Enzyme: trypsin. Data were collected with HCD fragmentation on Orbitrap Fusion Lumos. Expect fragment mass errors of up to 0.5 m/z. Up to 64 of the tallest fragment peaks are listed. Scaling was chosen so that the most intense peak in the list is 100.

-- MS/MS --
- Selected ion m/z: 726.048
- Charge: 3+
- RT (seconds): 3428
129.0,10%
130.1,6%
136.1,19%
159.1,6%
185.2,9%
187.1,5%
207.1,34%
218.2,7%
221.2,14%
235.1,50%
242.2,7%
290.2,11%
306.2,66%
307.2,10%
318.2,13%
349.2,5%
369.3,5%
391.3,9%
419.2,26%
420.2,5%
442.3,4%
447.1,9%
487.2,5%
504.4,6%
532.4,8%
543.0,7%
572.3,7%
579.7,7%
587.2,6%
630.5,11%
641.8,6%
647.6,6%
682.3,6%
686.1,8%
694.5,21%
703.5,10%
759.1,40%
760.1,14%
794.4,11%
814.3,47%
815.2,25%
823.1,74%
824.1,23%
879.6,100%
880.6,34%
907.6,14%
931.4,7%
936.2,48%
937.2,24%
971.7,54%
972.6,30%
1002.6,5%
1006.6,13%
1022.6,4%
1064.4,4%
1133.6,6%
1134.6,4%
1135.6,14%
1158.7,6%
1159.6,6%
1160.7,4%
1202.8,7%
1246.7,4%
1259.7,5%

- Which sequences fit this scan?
  AYALLQEQTGGIIDAEREAK
Assignment confidence: 99%

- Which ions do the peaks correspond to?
  218.2: y2
703.5: y6
931.4: y8
1158.7: y11
579.7: y11²⁺
1259.7: y12
630.5: y12²⁺
694.5: y13²⁺
759.1: y14²⁺
823.1: y15²⁺
879.6: y16²⁺
936.2: y17²⁺
971.7: y18²⁺
235.1: b2
306.2: b3
419.2: b4
532.4: b5
129.0: y1-H2O
1006.6: b19-H2O²⁺
207.1: a2
391.3: a4
504.4: a5
136.1: imm(Y)
420.2: b4+i

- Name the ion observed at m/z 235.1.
  m/z 235.1 is identified as b2, representing the first 2 residues (AY), charge 1+.

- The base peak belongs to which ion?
  It is y16²⁺ at m/z 879.6: the last 16 residues (LQEQTGGIIDAEREAK), charge 2+.

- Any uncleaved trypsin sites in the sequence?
  Missed cleavage count: 1; located after R17.

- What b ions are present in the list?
  b2, b3, b4 and b5.